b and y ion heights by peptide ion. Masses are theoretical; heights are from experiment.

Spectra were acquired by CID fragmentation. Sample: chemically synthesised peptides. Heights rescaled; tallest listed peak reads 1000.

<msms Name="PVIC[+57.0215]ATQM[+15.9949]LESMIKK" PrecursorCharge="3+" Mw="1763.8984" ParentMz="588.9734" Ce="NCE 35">
<MZ>197.128 260.170 310.213 388.292 424.749 470.243 498.267 519.332 541.280 562.296 606.364 612.820 642.328 648.339 728.354 735.407 770.387 784.896 809.904 834.430 848.491 917.422 995.526 1030.506</MZ>
<intensity>90 10 50 20 30 20 50 30 40 210 40 20 10 40 190 90 60 1000 10 100 50 30 10 30</intensity>
<annotation>"b2" "y4^2" "b3" "y3" "y7^2" "b4" "y8^2" "y4" "b5" "y9^2" "y5" "y10^2" "b6" "y11^2" "y12^2" "y6" "b7" "y13^2" "b14^2" "y14^2" "y7" "b8" "y8" "b9"</annotation>
</msms>

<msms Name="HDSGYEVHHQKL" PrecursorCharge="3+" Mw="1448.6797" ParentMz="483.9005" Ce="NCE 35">
<MZ>253.093 260.197 263.161 331.690 340.125 345.130 381.224 388.255 394.664 397.147 445.746 463.194 525.314 531.723 555.788 560.210 595.752 599.304 656.818 659.800 662.373 689.253 761.442 788.321 925.380</MZ>
<intensity>300 133 33 333 33 67 1000 233 100 100 67 766 500 400 100 200 600 766 967 467 400 800 100 400 133</intensity>
<annotation>"b2" "y2" "y4^2" "y5^2" "b3" "b6^2" "y6^2" "y3" "b7^2" "b4" "y7^2" "b8^2" "y4" "b9^2" "y9^2" "b5" "b10^2" "y10^2" "y11^2" "b11^2" "y5" "b6" "y6" "b7" "b8"</annotation>
</msms>

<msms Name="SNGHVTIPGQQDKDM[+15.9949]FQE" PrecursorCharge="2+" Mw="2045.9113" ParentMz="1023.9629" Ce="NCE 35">
<MZ>396.163 423.187 495.231 496.251 560.281 570.223 592.748 596.279 681.842 709.363 806.416 813.345 863.437 886.407 894.915 923.425 928.372 950.436 980.447 1056.430 1119.554 1234.581 1241.510 1338.563 1362.676 1451.647 1477.703 1552.695 1651.763 1771.807</MZ>
<intensity>40 10 100 20 20 20 70 80 60 450 20 120 20 80 50 110 40 310 30 20 30 40 30 1000 20 70 40 100 20 10</intensity>
<annotation>"b4" "y3" "b5" "b10^2" "b11^2" "y4" "y9^2" "b6" "b13^2" "b7" "b8" "y6" "b9" "b16^2" "y15^2" "y16^2" "y7" "b17^2" "y17^2" "y8" "b11" "b12" "y10" "y11" "b13" "y12" "b14" "y13" "y14" "b16"</annotation>
</msms>

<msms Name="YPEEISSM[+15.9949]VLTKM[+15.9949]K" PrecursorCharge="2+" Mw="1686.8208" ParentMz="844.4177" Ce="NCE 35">
<MZ>294.148 390.166 422.243 441.743 485.259 519.209 523.291 528.775 585.317 632.293 636.375 649.838 697.847 714.360 719.325 735.443 762.886 771.365 806.357 882.479 969.511 1052.460 1056.543 1165.545 1169.627 1266.592 1298.669 1394.687 1427.712 1541.723</MZ>
<intensity>222 296 148 37 74 222 481 111 185 370 259 333 815 296 185 148 1000 629 111 74 259 259 667 148 333 222 148 296 148 74</intensity>
<annotation>"y2" "b3" "y3" "y7^2" "y8^2" "b4" "y4" "y9^2" "y10^2" "b5" "y5" "y11^2" "b12^2" "y12^2" "b6" "y6" "y13^2" "b13^2" "b7" "y7" "y8" "b9" "y9" "b10" "y10" "b11" "y11" "b12" "y12" "b13"</annotation>
</msms>

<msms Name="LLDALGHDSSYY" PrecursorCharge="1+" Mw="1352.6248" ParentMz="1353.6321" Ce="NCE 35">
<MZ>413.239 526.324 583.345 720.404 771.294 828.316 835.431 922.463 941.400 1009.495 1012.437 1127.464 1172.558 1240.548</MZ>
<intensity>22 22 33 374 363 472 615 428 176 417 363 286 1000 22</intensity>
<annotation>"b4" "b5" "b6" "b7" "y6" "y7" "b8" "b9" "y8" "b10" "y9" "y10" "b11" "y11"</annotation>
</msms>

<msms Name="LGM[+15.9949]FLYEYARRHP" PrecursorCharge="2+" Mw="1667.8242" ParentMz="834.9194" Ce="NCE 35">
<MZ>400.220 409.231 546.273 578.301 676.349 708.858 741.364 749.867 777.388 778.377 799.432 870.407 1260.608 1416.709</MZ>
<intensity>79 79 26 26 342 447 26 53 1000 631 263 53 53 105</intensity>
<annotation>"y6^2" "y3" "y8^2" "b5" "y10^2" "b11^2" "b6" "y11^2" "b12^2" "y12^2" "y6" "b7" "b10" "b11"</annotation>
</msms>